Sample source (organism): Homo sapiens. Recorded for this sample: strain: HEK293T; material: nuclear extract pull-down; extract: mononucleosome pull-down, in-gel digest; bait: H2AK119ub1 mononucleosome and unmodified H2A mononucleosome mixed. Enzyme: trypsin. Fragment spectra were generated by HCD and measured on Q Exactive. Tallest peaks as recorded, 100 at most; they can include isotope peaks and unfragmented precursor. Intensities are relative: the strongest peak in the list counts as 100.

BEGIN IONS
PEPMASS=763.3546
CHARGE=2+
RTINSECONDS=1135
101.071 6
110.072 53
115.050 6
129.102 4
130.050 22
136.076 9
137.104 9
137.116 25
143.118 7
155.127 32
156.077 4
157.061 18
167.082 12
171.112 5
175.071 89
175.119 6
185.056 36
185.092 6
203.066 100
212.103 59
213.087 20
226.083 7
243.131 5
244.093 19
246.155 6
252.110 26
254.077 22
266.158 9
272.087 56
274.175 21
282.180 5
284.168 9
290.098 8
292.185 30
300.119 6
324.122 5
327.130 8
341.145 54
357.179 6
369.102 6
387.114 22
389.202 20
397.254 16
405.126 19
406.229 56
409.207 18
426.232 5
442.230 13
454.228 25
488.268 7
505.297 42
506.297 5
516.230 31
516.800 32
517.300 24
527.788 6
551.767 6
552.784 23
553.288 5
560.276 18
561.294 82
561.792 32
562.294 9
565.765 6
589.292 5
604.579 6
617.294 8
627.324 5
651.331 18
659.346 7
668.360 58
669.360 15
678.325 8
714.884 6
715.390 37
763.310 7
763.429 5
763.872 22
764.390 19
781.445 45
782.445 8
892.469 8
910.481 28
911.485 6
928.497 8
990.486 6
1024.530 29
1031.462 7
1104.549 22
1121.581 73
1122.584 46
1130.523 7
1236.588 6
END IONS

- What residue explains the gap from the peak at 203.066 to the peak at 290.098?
  Subtraction gives 87.032, which matches the residue mass of serine (S) (87.032).

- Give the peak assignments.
  y1 (155.127); y2 (292.185); y3 (406.229); y4 (505.297); y5 (668.360); y6 (781.445); y7 (910.481); y8 (1024.530); y9 (1121.581); y9 2+ (561.294); b2 (203.066); b3 (290.098); b4 (405.126); y1-H2O (137.116); y2-H2O (274.175); y3-NH3 (389.202); y4-NH3 (488.268); y5-NH3 (651.331); y7-H2O (892.469); y9-NH3 (1104.549); y9-NH3 2+ (552.784); b2-H2O (185.056); b3-H2O (272.087); b4-H2O (387.114); a2 (175.071); internal DP-CO (185.092); internal PN (212.103); internal DP (213.087); internal NE-H2O (226.083); internal NE (244.093); internal NH (252.110); internal SDP (300.119); internal DPN (327.130); internal PNE (341.145); internal NEL (357.179); internal PNEL (454.228); internal PNELY (617.294); imm(H) (110.072); imm(Y) (136.076); y4 isotope (506.297); y9-NH3 2+ isotope (553.288); y9 2+ isotope (561.792); y9 2+ 2nd isotope (562.294); y5 isotope (669.360); y6 isotope (782.445); y7 isotope (911.485); y9 isotope (1122.584)

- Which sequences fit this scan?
  1) DSSDPNELYVNHK[Label:13C(6)15N(2)] (high)

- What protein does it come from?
  DNA-directed RNA polymerases I and III subunit RPAC1 (POLR1C, O15160), residues 155 to 167.

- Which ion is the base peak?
  Peak m/z 203.066 -> b2: the first 2 residues (DS), charge 1+.

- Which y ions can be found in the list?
  y1, y2, y3, y4, y5, y6, y7, y8 and y9.